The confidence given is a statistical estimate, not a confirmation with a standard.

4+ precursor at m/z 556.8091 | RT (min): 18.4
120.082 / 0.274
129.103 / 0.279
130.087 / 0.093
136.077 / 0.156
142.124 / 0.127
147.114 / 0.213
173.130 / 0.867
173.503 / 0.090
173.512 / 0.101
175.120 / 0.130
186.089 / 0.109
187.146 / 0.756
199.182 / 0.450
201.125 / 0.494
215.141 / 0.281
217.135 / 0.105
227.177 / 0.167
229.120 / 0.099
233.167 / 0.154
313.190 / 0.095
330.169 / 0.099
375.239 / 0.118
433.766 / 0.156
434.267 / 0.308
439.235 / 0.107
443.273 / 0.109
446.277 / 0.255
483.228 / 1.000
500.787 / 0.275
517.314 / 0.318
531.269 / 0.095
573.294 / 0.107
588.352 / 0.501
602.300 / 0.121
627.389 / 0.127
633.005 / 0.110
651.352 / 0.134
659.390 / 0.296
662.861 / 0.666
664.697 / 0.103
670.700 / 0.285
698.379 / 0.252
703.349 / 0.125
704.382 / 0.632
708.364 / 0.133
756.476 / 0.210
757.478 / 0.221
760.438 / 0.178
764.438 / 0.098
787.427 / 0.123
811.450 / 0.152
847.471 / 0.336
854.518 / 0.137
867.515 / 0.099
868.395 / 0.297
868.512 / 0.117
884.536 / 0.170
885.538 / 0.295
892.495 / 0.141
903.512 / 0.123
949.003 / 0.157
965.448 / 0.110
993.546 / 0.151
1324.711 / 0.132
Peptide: ITLDTDKLPPHTQIFQAGTK (very high)
Mods: none
Theoretical neutral mass: 2223.1899 Da
Explained intensity: 31%
Backbone bonds with an ion: 10 of 19
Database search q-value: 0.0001
Source protein: Bifunctional purine biosynthetic protein ADE5,7 (ADE57, P07244)
Location: 366-385
Residues the ladder does not order: D4-K7, P9-H11, F15-T19
Peak labels:
120.082 / 0.274 = imm F
129.103 / 0.279 = y1-H2O
130.087 / 0.093 = y1-NH3
136.077 / 0.156 = unassigned
142.124 / 0.127 = unassigned
147.114 / 0.213 = y1
173.130 / 0.867 = unassigned
173.503 / 0.090 = unassigned
173.512 / 0.101 = unassigned
175.120 / 0.130 = unassigned
186.089 / 0.109 = unassigned
187.146 / 0.756 = a2
199.182 / 0.450 = unassigned
201.125 / 0.494 = unassigned
215.141 / 0.281 = b2
217.135 / 0.105 = unassigned
227.177 / 0.167 = unassigned
229.120 / 0.099 = unassigned
233.167 / 0.154 = unassigned
313.190 / 0.095 = unassigned
330.169 / 0.099 = internal-TLD
375.239 / 0.118 = unassigned
433.766 / 0.156 = unassigned
434.267 / 0.308 = unassigned
439.235 / 0.107 = unassigned
443.273 / 0.109 = unassigned
446.277 / 0.255 = unassigned
483.228 / 1.000 = unassigned
500.787 / 0.275 = unassigned
517.314 / 0.318 = unassigned
531.269 / 0.095 = unassigned
573.294 / 0.107 = unassigned
588.352 / 0.501 = unassigned
602.300 / 0.121 = unassigned
627.389 / 0.127 = unassigned
633.005 / 0.110 = y17 3+
651.352 / 0.134 = y6
659.390 / 0.296 = unassigned
662.861 / 0.666 = y12 2+
664.697 / 0.103 = unassigned
670.700 / 0.285 = y18 3+
698.379 / 0.252 = unassigned
703.349 / 0.125 = unassigned
704.382 / 0.632 = y19 3+
708.364 / 0.133 = unassigned
756.476 / 0.210 = unassigned
757.478 / 0.221 = unassigned
760.438 / 0.178 = unassigned
764.438 / 0.098 = y7
787.427 / 0.123 = b7
811.450 / 0.152 = unassigned
847.471 / 0.336 = unassigned
854.518 / 0.137 = unassigned
867.515 / 0.099 = unassigned
868.395 / 0.297 = unassigned
868.512 / 0.117 = unassigned
884.536 / 0.170 = unassigned
885.538 / 0.295 = unassigned
892.495 / 0.141 = y8
903.512 / 0.123 = unassigned
949.003 / 0.157 = y17 2+
965.448 / 0.110 = unassigned
993.546 / 0.151 = y9
1324.711 / 0.132 = y12

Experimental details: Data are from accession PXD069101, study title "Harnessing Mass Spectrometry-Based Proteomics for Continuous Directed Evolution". The sample was prepared from Saccharomyces cerevisiae. Recorded for this sample: method: nano C18 LC, Orbitrap Fusion DDA, label-free. Proteins were subjected to digestion with trypsin. The data were collected using HCD fragmentation.